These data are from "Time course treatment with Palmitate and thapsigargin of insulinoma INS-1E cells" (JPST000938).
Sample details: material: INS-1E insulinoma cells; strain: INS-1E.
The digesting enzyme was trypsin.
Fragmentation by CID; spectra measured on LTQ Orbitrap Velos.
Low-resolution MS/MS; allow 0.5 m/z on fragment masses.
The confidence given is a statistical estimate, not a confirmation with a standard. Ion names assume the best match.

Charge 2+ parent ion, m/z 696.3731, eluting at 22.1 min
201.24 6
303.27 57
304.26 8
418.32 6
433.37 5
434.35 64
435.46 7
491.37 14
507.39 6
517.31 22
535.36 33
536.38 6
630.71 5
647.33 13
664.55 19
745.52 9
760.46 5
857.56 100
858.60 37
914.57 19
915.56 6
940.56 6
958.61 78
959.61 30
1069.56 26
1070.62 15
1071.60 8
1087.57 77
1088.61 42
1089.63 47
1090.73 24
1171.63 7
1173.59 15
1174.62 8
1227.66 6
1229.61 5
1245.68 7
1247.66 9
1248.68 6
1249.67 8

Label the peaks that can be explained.
y3 303.27, y4 418.32, y6 647.33, y7 760.46, y8 857.56, y9 958.61, b1 434.35, b2 535.36, b4 745.52, b7 1089.63, y9-H2O 940.56, b2-H2O 517.31, a2 507.39, b1 M+1 435.46, b2 M+1 536.38, y8 M+1 858.60, y9 M+1 959.61, b7 M+1 1090.73

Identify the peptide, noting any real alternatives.
[iTRAQ8plex]-ETPLTQDAGR
P(correct): 0.99
Alternative assignments: n/a

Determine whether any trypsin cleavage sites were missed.
Count: 0.

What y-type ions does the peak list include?
y3, y4, y6, y7, y8 and y9.

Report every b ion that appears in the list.
b1, b2, b4 and b7.

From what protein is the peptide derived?
RAR-related orphan receptor A (Rora, A0ABK0M9J5, Rattus norvegicus), residues 28 to 37 (not unique: other genes encoding it, 1).